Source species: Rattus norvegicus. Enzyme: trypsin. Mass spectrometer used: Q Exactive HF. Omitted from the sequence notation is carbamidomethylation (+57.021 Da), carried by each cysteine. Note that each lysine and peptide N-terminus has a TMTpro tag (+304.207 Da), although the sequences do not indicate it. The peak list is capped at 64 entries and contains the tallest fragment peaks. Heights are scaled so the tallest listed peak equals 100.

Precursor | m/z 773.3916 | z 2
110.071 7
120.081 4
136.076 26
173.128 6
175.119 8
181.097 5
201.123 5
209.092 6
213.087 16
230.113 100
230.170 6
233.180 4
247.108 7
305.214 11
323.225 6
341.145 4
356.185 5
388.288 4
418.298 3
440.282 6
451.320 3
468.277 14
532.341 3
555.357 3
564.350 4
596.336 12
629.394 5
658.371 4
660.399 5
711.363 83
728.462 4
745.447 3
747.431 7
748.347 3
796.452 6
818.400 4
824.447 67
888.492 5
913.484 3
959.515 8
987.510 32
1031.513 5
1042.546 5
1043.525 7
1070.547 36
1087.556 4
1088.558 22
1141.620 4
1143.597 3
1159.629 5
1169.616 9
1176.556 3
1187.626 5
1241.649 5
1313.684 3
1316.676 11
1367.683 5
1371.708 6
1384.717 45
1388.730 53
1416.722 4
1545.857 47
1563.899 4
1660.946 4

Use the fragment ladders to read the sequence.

For precursor m/z 773.3916 and charge 2+: neutral mass 1544.769 Da.

b series | from N-terminus | start H+ (1.007):
b1 468.277: +467.270 = Y with the terminal +304.21
b2 596.336: +128.059 = Q
b3 711.363: +115.027 = D
b4 824.447: +113.084 = L/I
b5 987.510: +163.063 = Y
b6 1088.558: +101.048 = T
b7 1187.626: +99.068 = V
b8 1316.676: +129.050 = E
Delta (MH+ - H2O - last b): 211.09 = a gap consistent with N + P

Sequence with mass gaps: YQDLYTVE(211.09 Da). Any L could be I.

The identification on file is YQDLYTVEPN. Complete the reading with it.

211.09 = PN (calculated 211.096)
Its calculated mass is 1544.768 Da, and the precursor gives 1544.769.

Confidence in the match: 99%
Peak labels: [(230.113, "y2"), (711.363, "b3"), (824.447, "b4"), (1070.547, "b6-H2O"), (987.510, "b5"), (136.076, "Y immonium"), (1088.558, "b6"), (213.087, "y2-NH3"), (468.277, "b1"), (596.336, "b2"), (305.214, "intact tag"), (1316.676, "b8"), (1169.616, "b7-H2O"), (959.515, "a5"), (173.128, "internal TV-CO"), (440.282, "a1"), (796.452, "a4"), (201.123, "internal TV"), (1187.626, "b7"), (1159.629, "a7"), (818.400, "y7-NH3"), (341.145, "y3-H2O")]